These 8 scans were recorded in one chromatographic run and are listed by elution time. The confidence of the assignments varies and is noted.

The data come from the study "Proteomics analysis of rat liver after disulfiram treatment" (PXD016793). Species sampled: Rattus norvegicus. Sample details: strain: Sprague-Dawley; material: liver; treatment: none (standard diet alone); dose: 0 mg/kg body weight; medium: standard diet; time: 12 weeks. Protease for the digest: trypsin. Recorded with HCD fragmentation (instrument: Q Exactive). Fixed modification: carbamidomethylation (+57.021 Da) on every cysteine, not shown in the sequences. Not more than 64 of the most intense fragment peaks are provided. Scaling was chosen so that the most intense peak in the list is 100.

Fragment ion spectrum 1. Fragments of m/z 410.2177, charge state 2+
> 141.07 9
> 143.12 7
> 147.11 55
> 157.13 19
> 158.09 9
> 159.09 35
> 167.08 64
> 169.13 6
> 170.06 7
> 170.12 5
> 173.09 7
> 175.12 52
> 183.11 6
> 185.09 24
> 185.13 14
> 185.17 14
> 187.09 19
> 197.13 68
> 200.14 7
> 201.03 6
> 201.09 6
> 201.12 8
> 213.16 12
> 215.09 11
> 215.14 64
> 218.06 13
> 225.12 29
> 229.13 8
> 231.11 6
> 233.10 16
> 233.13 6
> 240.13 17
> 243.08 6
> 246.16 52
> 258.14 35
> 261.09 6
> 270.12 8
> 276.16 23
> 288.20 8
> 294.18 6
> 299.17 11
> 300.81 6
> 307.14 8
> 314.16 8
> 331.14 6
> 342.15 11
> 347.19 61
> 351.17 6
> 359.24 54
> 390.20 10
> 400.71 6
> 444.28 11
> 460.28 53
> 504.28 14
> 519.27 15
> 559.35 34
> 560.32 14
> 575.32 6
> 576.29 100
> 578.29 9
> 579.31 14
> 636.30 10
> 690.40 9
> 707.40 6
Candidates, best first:
* EMVLAEK	99%
Precursor mass error: +0.1 ppm; Cleavages seen: 5 of 6; Residues whose order the peaks leave open: E1-M2
Ions assigned:
> 141.07 9 <unassigned>
> 143.12 7 <unassigned>
> 147.11 55 <y1>
> 157.13 19 <unassigned>
> 158.09 9 <unassigned>
> 159.09 35 <unassigned>
> 167.08 64 <unassigned>
> 169.13 6 <unassigned>
> 170.06 7 <unassigned>
> 170.12 5 <unassigned>
> 173.09 7 <unassigned>
> 175.12 52 <unassigned>
> 183.11 6 <unassigned>
> 185.09 24 <unassigned>
> 185.13 14 <unassigned>
> 185.17 14 <unassigned>
> 187.09 19 <unassigned>
> 197.13 68 <unassigned>
> 200.14 7 <unassigned>
> 201.03 6 <unassigned>
> 201.09 6 <unassigned>
> 201.12 8 <unassigned>
> 213.16 12 <unassigned>
> 215.09 11 <unassigned>
> 215.14 64 <unassigned>
> 218.06 13 <unassigned>
> 225.12 29 <unassigned>
> 229.13 8 <unassigned>
> 231.11 6 <unassigned>
> 233.10 16 <a2>
> 233.13 6 <unassigned>
> 240.13 17 <unassigned>
> 243.08 6 <b2-H2O>
> 246.16 52 <unassigned>
> 258.14 35 <y2-H2O>
> 261.09 6 <b2>
> 270.12 8 <unassigned>
> 276.16 23 <y2>
> 288.20 8 <unassigned>
> 294.18 6 <unassigned>
> 299.17 11 <unassigned>
> 300.81 6 <unassigned>
> 307.14 8 <unassigned>
> 314.16 8 <unassigned>
> 331.14 6 <unassigned>
> 342.15 11 <b3-H2O>
> 347.19 61 <y3>
> 351.17 6 <unassigned>
> 359.24 54 <unassigned>
> 390.20 10 <unassigned>
> 400.71 6 <unassigned>
> 444.28 11 <unassigned>
> 460.28 53 <y4>
> 504.28 14 <unassigned>
> 519.27 15 <unassigned>
> 559.35 34 <y5>
> 560.32 14 <unassigned>
> 575.32 6 <unassigned>
> 576.29 100 <unassigned>
> 578.29 9 <unassigned>
> 579.31 14 <unassigned>
> 636.30 10 <unassigned>
> 690.40 9 <unassigned>
> 707.40 6 <unassigned>

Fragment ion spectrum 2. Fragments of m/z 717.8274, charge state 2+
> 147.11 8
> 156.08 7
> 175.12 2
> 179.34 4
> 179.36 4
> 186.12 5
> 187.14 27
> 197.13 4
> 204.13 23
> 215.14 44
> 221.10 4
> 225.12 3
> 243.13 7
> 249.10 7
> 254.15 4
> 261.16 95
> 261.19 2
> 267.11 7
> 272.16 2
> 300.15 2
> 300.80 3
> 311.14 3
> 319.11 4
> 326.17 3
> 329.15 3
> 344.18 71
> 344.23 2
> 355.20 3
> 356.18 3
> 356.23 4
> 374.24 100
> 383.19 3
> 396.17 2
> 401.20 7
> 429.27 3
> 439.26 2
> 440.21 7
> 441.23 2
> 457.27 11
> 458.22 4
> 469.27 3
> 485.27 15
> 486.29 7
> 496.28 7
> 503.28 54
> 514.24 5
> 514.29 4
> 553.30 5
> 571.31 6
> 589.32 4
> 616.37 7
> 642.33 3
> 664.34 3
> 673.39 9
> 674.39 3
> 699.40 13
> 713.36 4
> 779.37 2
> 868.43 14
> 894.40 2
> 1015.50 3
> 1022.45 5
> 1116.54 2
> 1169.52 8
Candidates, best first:
* TGCTFPEKPNFH	90%
Precursor mass error: +0.3 ppm; Cleavages seen: 6 of 11; Residues whose order the peaks leave open: T1-C3, P6-E7, P9-F11
Ions assigned:
> 147.11 8 <unassigned>
> 156.08 7 <y1>
> 175.12 2 <unassigned>
> 179.34 4 <unassigned>
> 179.36 4 <unassigned>
> 186.12 5 <unassigned>
> 187.14 27 <unassigned>
> 197.13 4 <unassigned>
> 204.13 23 <unassigned>
> 215.14 44 <unassigned>
> 221.10 4 <unassigned>
> 225.12 3 <unassigned>
> 243.13 7 <unassigned>
> 249.10 7 <unassigned>
> 254.15 4 <unassigned>
> 261.16 95 <unassigned>
> 261.19 2 <unassigned>
> 267.11 7 <unassigned>
> 272.16 2 <unassigned>
> 300.15 2 <unassigned>
> 300.80 3 <unassigned>
> 311.14 3 <unassigned>
> 319.11 4 <b3>
> 326.17 3 <unassigned>
> 329.15 3 <unassigned>
> 344.18 71 <unassigned>
> 344.23 2 <unassigned>
> 355.20 3 <unassigned>
> 356.18 3 <unassigned>
> 356.23 4 <unassigned>
> 374.24 100 <unassigned>
> 383.19 3 <unassigned>
> 396.17 2 <unassigned>
> 401.20 7 <unassigned>
> 429.27 3 <unassigned>
> 439.26 2 <unassigned>
> 440.21 7 <unassigned>
> 441.23 2 <unassigned>
> 457.27 11 <unassigned>
> 458.22 4 <unassigned>
> 469.27 3 <unassigned>
> 485.27 15 <unassigned>
> 486.29 7 <unassigned>
> 496.28 7 <unassigned>
> 503.28 54 <unassigned>
> 514.24 5 <y4>
> 514.29 4 <unassigned>
> 553.30 5 <unassigned>
> 571.31 6 <unassigned>
> 589.32 4 <unassigned>
> 616.37 7 <unassigned>
> 642.33 3 <y5>
> 664.34 3 <unassigned>
> 673.39 9 <unassigned>
> 674.39 3 <unassigned>
> 699.40 13 <unassigned>
> 713.36 4 <unassigned>
> 779.37 2 <unassigned>
> 868.43 14 <y7>
> 894.40 2 <unassigned>
> 1015.50 3 <y8>
> 1022.45 5 <unassigned>
> 1116.54 2 <y9>
> 1169.52 8 <unassigned>
Probably co-isolated: EHFQDDVFNER [z=2] - 175.12 y1; 267.11 b2; 664.34 y5; 779.37 y6; 1022.45 y8; 1169.52 y9

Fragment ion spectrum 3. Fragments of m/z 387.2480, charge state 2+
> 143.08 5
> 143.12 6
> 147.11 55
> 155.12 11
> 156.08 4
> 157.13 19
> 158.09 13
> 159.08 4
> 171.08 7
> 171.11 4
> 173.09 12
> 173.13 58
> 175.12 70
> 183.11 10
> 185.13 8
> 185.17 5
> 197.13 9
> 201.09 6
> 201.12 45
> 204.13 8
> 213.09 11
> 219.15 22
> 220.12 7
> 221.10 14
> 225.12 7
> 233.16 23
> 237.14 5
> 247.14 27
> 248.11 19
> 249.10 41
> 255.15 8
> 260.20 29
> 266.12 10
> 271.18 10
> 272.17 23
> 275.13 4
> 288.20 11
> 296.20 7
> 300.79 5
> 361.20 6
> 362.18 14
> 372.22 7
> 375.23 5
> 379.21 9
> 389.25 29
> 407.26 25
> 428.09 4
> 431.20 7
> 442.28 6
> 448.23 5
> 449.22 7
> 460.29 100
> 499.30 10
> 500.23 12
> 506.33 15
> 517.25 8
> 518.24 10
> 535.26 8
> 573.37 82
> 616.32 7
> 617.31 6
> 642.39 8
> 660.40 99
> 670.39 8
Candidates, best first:
* LSIATLR	98%
Precursor mass error: +1.0 ppm; Cleavages seen: 6 of 6; Residues whose order the peaks leave open: none
Ions assigned:
> 143.08 5 <unassigned>
> 143.12 6 <unassigned>
> 147.11 55 <unassigned>
> 155.12 11 <unassigned>
> 156.08 4 <unassigned>
> 157.13 19 <int IA-CO>
> 158.09 13 <y1-NH3>
> 159.08 4 <unassigned>
> 171.08 7 <unassigned>
> 171.11 4 <unassigned>
> 173.09 12 <int AT>
> 173.13 58 <a2>
> 175.12 70 <y1>
> 183.11 10 <b2-H2O>
> 185.13 8 <int IA>
> 185.17 5 <unassigned>
> 197.13 9 <unassigned>
> 201.09 6 <unassigned>
> 201.12 45 <b2>
> 204.13 8 <unassigned>
> 213.09 11 <unassigned>
> 219.15 22 <unassigned>
> 220.12 7 <unassigned>
> 221.10 14 <unassigned>
> 225.12 7 <unassigned>
> 233.16 23 <unassigned>
> 237.14 5 <unassigned>
> 247.14 27 <unassigned>
> 248.11 19 <unassigned>
> 249.10 41 <unassigned>
> 255.15 8 <unassigned>
> 260.20 29 <unassigned>
> 266.12 10 <unassigned>
> 271.18 10 <y2-NH3>
> 272.17 23 <unassigned>
> 275.13 4 <unassigned>
> 288.20 11 <y2>
> 296.20 7 <b3-H2O>
> 300.79 5 <unassigned>
> 361.20 6 <unassigned>
> 362.18 14 <unassigned>
> 372.22 7 <y3-NH3>
> 375.23 5 <unassigned>
> 379.21 9 <unassigned>
> 389.25 29 <y3>
> 407.26 25 <unassigned>
> 428.09 4 <unassigned>
> 431.20 7 <unassigned>
> 442.28 6 <y4-H2O>
> 448.23 5 <unassigned>
> 449.22 7 <unassigned>
> 460.29 100 <y4>
> 499.30 10 <unassigned>
> 500.23 12 <unassigned>
> 506.33 15 <unassigned>
> 517.25 8 <unassigned>
> 518.24 10 <unassigned>
> 535.26 8 <unassigned>
> 573.37 82 <y5>
> 616.32 7 <unassigned>
> 617.31 6 <unassigned>
> 642.39 8 <y6-H2O>
> 660.40 99 <y6>
> 670.39 8 <unassigned>

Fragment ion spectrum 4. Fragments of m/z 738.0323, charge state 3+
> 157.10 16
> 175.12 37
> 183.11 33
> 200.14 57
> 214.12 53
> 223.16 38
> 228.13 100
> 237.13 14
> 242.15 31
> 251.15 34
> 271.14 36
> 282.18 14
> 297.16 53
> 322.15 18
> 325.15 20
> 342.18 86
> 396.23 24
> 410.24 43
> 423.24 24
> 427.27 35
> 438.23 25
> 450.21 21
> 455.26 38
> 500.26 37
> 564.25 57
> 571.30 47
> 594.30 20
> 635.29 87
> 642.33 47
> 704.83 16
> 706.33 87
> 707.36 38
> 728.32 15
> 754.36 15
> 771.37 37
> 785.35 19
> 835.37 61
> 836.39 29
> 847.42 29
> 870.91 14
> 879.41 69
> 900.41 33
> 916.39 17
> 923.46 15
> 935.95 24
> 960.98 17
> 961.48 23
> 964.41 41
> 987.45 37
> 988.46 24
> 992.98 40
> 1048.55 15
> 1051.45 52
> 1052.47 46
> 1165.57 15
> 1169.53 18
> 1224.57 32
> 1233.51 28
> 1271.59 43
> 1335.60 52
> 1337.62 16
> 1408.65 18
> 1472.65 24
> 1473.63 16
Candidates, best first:
* AGVNISVVHGNLSEEAANQM[Oxidation]R	99%
Precursor mass error: +2.2 ppm; Cleavages seen: 15 of 20; Residues whose order the peaks leave open: A1-V3, S6-V8, G10-N11
Ions assigned:
> 157.10 16 <int GV>
> 175.12 37 <y1>
> 183.11 33 <unassigned>
> 200.14 57 <a3>
> 214.12 53 <int VN>
> 223.16 38 <unassigned>
> 228.13 100 <b3>
> 237.13 14 <int VH>
> 242.15 31 <unassigned>
> 251.15 34 <unassigned>
> 271.14 36 <int GVN>
> 282.18 14 <unassigned>
> 297.16 53 <unassigned>
> 322.15 18 <y2>
> 325.15 20 <b4-NH3>
> 342.18 86 <b4>
> 396.23 24 <unassigned>
> 410.24 43 <unassigned>
> 423.24 24 <int SVVH>
> 427.27 35 <a5>
> 438.23 25 <b5-NH3>
> 450.21 21 <y3>
> 455.26 38 <b5>
> 500.26 37 <y4-CH4SO>
> 564.25 57 <y4>
> 571.30 47 <y5-CH4SO>
> 594.30 20 <unassigned>
> 635.29 87 <y5>
> 642.33 47 <y6-CH4SO>
> 704.83 16 <unassigned>
> 706.33 87 <y6>
> 707.36 38 <unassigned>
> 728.32 15 <y13-NH3^2+>
> 754.36 15 <unassigned>
> 771.37 37 <y7-CH4SO>
> 785.35 19 <unassigned>
> 835.37 61 <y7>
> 836.39 29 <unassigned>
> 847.42 29 <y16-CH4SO^2+>
> 870.91 14 <y16-NH3^2+>
> 879.41 69 <y16^2+>
> 900.41 33 <y8-CH4SO>
> 916.39 17 <unassigned>
> 923.46 15 <unassigned>
> 935.95 24 <y17^2+>
> 960.98 17 <y18-CH4SO^2+>
> 961.48 23 <y18-CH4SO^2+ isotope>
> 964.41 41 <y8>
> 987.45 37 <y9-CH4SO>
> 988.46 24 <unassigned>
> 992.98 40 <y18^2+>
> 1048.55 15 <b11>
> 1051.45 52 <y9>
> 1052.47 46 <unassigned>
> 1165.57 15 <unassigned>
> 1169.53 18 <unassigned>
> 1224.57 32 <unassigned>
> 1233.51 28 <unassigned>
> 1271.59 43 <unassigned>
> 1335.60 52 <y12>
> 1337.62 16 <unassigned>
> 1408.65 18 <y13-CH4SO>
> 1472.65 24 <y13>
> 1473.63 16 <unassigned>

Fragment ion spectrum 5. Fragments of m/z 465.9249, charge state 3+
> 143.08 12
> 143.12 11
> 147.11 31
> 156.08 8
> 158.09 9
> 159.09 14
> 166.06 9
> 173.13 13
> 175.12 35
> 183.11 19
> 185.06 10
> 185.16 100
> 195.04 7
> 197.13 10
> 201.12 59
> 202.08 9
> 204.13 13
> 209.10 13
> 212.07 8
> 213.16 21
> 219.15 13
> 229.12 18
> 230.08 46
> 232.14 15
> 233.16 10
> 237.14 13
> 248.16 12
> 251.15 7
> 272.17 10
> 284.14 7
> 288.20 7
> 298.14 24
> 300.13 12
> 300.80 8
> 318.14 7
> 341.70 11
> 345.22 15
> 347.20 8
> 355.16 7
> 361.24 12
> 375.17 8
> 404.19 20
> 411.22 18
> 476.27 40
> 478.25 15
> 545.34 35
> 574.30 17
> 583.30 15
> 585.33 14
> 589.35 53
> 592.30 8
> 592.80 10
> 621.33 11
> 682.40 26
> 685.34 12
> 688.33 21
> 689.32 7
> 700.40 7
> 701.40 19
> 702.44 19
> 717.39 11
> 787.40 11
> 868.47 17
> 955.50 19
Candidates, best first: unassigned

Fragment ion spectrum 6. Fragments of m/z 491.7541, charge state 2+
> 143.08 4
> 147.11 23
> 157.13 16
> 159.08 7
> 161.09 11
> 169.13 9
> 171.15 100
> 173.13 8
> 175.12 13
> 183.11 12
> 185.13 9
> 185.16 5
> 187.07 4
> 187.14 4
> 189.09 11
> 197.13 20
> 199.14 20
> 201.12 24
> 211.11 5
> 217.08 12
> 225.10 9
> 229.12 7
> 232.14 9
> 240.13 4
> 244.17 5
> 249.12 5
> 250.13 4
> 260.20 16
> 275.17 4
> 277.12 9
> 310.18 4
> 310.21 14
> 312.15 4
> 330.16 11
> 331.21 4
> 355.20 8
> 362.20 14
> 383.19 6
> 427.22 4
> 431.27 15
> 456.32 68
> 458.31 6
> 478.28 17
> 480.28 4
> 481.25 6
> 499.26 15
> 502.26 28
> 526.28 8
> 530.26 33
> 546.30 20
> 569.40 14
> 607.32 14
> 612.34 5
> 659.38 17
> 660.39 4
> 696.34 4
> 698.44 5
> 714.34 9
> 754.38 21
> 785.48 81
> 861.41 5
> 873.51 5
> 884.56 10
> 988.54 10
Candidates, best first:
* EVFEFVGR	90%
Precursor mass error: +1.7 ppm; Cleavages seen: 6 of 7; Residues whose order the peaks leave open: E1-V2
Ions assigned:
> 143.08 4 <unassigned>
> 147.11 23 <unassigned>
> 157.13 16 <unassigned>
> 159.08 7 <unassigned>
> 161.09 11 <unassigned>
> 169.13 9 <unassigned>
> 171.15 100 <unassigned>
> 173.13 8 <unassigned>
> 175.12 13 <y1>
> 183.11 12 <unassigned>
> 185.13 9 <unassigned>
> 185.16 5 <unassigned>
> 187.07 4 <unassigned>
> 187.14 4 <unassigned>
> 189.09 11 <unassigned>
> 197.13 20 <unassigned>
> 199.14 20 <unassigned>
> 201.12 24 <a2>
> 211.11 5 <b2-H2O>
> 217.08 12 <unassigned>
> 225.10 9 <unassigned>
> 229.12 7 <b2>
> 232.14 9 <y2>
> 240.13 4 <unassigned>
> 244.17 5 <unassigned>
> 249.12 5 <unassigned>
> 250.13 4 <unassigned>
> 260.20 16 <unassigned>
> 275.17 4 <unassigned>
> 277.12 9 <unassigned>
> 310.18 4 <unassigned>
> 310.21 14 <unassigned>
> 312.15 4 <unassigned>
> 330.16 11 <unassigned>
> 331.21 4 <y3>
> 355.20 8 <unassigned>
> 362.20 14 <unassigned>
> 383.19 6 <unassigned>
> 427.22 4 <unassigned>
> 431.27 15 <unassigned>
> 456.32 68 <unassigned>
> 458.31 6 <unassigned>
> 478.28 17 <y4>
> 480.28 4 <unassigned>
> 481.25 6 <unassigned>
> 499.26 15 <unassigned>
> 502.26 28 <unassigned>
> 526.28 8 <unassigned>
> 530.26 33 <unassigned>
> 546.30 20 <unassigned>
> 569.40 14 <unassigned>
> 607.32 14 <y5>
> 612.34 5 <unassigned>
> 659.38 17 <unassigned>
> 660.39 4 <unassigned>
> 696.34 4 <unassigned>
> 698.44 5 <unassigned>
> 714.34 9 <unassigned>
> 754.38 21 <y6>
> 785.48 81 <unassigned>
> 861.41 5 <unassigned>
> 873.51 5 <unassigned>
> 884.56 10 <unassigned>
> 988.54 10 <unassigned>

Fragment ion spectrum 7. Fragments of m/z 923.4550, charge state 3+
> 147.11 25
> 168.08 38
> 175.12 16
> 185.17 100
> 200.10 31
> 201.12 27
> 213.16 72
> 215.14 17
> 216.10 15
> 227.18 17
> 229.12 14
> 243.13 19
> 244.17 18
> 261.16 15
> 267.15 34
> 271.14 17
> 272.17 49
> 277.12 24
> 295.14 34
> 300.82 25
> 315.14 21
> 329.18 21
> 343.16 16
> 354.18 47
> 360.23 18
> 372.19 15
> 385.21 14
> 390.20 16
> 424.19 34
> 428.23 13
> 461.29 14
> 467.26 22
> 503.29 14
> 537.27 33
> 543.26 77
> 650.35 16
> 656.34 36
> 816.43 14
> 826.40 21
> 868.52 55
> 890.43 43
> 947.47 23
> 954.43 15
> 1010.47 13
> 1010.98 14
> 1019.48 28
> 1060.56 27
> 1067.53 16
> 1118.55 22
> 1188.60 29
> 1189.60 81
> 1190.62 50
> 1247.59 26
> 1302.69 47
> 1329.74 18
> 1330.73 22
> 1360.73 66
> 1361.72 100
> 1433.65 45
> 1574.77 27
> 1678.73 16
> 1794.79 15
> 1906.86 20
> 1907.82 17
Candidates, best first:
* VIFFELILDNMGEEVEGQEDWKK	99%
Precursor mass error: +0.6 ppm; Cleavages seen: 12 of 22; Residues whose order the peaks leave open: V1-I2, F4-L6, L8-D9, N10-M11, G12-E13, G17-D20, W21-K22
Ions assigned:
> 147.11 25 <y1>
> 168.08 38 <unassigned>
> 175.12 16 <unassigned>
> 185.17 100 <a2>
> 200.10 31 <unassigned>
> 201.12 27 <unassigned>
> 213.16 72 <b2>
> 215.14 17 <unassigned>
> 216.10 15 <unassigned>
> 227.18 17 <unassigned>
> 229.12 14 <unassigned>
> 243.13 19 <unassigned>
> 244.17 18 <unassigned>
> 261.16 15 <unassigned>
> 267.15 34 <unassigned>
> 271.14 17 <unassigned>
> 272.17 49 <unassigned>
> 277.12 24 <unassigned>
> 295.14 34 <unassigned>
> 300.82 25 <unassigned>
> 315.14 21 <unassigned>
> 329.18 21 <unassigned>
> 343.16 16 <int LDN>
> 354.18 47 <unassigned>
> 360.23 18 <b3>
> 372.19 15 <unassigned>
> 385.21 14 <unassigned>
> 390.20 16 <int FEL>
> 424.19 34 <int FFE>
> 428.23 13 <unassigned>
> 461.29 14 <y3>
> 467.26 22 <unassigned>
> 503.29 14 <int FELI>
> 537.27 33 <int IFFE>
> 543.26 77 <unassigned>
> 650.35 16 <unassigned>
> 656.34 36 <unassigned>
> 816.43 14 <unassigned>
> 826.40 21 <unassigned>
> 868.52 55 <unassigned>
> 890.43 43 <y7>
> 947.47 23 <unassigned>
> 954.43 15 <unassigned>
> 1010.47 13 <y17^2+>
> 1010.98 14 <unassigned>
> 1019.48 28 <y8>
> 1060.56 27 <unassigned>
> 1067.53 16 <unassigned>
> 1118.55 22 <y9>
> 1188.60 29 <unassigned>
> 1189.60 81 <unassigned>
> 1190.62 50 <unassigned>
> 1247.59 26 <y10>
> 1302.69 47 <unassigned>
> 1329.74 18 <unassigned>
> 1330.73 22 <unassigned>
> 1360.73 66 <unassigned>
> 1361.72 100 <unassigned>
> 1433.65 45 <y12>
> 1574.77 27 <unassigned>
> 1678.73 16 <y14>
> 1794.79 15 <unassigned>
> 1906.86 20 <y16>
> 1907.82 17 <unassigned>

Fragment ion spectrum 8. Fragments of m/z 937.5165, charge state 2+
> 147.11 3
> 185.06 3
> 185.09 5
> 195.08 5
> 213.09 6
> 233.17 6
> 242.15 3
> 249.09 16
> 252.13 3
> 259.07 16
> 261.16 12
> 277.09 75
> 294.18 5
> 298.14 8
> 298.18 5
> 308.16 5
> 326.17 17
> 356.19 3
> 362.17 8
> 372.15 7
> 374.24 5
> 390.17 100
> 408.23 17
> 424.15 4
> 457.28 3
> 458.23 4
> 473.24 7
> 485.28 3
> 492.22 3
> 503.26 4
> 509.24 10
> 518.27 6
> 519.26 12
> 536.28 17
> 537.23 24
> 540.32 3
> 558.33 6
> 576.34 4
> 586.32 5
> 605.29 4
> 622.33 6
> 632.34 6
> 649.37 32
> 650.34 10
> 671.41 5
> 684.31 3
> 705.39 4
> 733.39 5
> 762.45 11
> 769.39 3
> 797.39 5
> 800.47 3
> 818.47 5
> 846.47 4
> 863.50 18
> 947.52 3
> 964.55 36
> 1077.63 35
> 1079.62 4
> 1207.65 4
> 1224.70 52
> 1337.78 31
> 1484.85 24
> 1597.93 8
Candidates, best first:
* M[Oxidation]ELFLFLTTILQNFK	90%
Precursor mass error: +6.7 ppm; Cleavages seen: 13 of 14; Residues whose order the peaks leave open: M1-E2
Ions assigned:
> 147.11 3 <y1>
> 185.06 3 <unassigned>
> 185.09 5 <unassigned>
> 195.08 5 <unassigned>
> 213.09 6 <b2-CH4SO>
> 233.17 6 <int LF-CO>
> 242.15 3 <int LQ>
> 249.09 16 <a2>
> 252.13 3 <unassigned>
> 259.07 16 <b2-H2O>
> 261.16 12 <int LF>
> 277.09 75 <b2>
> 294.18 5 <y2>
> 298.14 8 <unassigned>
> 298.18 5 <unassigned>
> 308.16 5 <unassigned>
> 326.17 17 <b3-CH4SO>
> 356.19 3 <int LQN>
> 362.17 8 <a3>
> 372.15 7 <unassigned>
> 374.24 5 <int LFL>
> 390.17 100 <b3>
> 408.23 17 <y3>
> 424.15 4 <unassigned>
> 457.28 3 <unassigned>
> 458.23 4 <unassigned>
> 473.24 7 <b4-CH4SO>
> 485.28 3 <unassigned>
> 492.22 3 <unassigned>
> 503.26 4 <int LQNF>
> 509.24 10 <a4>
> 518.27 6 <y4-H2O>
> 519.26 12 <y4-NH3>
> 536.28 17 <y4>
> 537.23 24 <b4>
> 540.32 3 <unassigned>
> 558.33 6 <unassigned>
> 576.34 4 <unassigned>
> 586.32 5 <b5-CH4SO>
> 605.29 4 <unassigned>
> 622.33 6 <unassigned>
> 632.34 6 <y5-NH3>
> 649.37 32 <y5>
> 650.34 10 <unassigned>
> 671.41 5 <unassigned>
> 684.31 3 <unassigned>
> 705.39 4 <unassigned>
> 733.39 5 <b6-CH4SO>
> 762.45 11 <y6>
> 769.39 3 <a6>
> 797.39 5 <b6>
> 800.47 3 <unassigned>
> 818.47 5 <unassigned>
> 846.47 4 <y7-NH3>
> 863.50 18 <y7>
> 947.52 3 <y8-NH3>
> 964.55 36 <y8>
> 1077.63 35 <y9>
> 1079.62 4 <unassigned>
> 1207.65 4 <b10-H2O>
> 1224.70 52 <y10>
> 1337.78 31 <y11>
> 1484.85 24 <y12>
> 1597.93 8 <y13>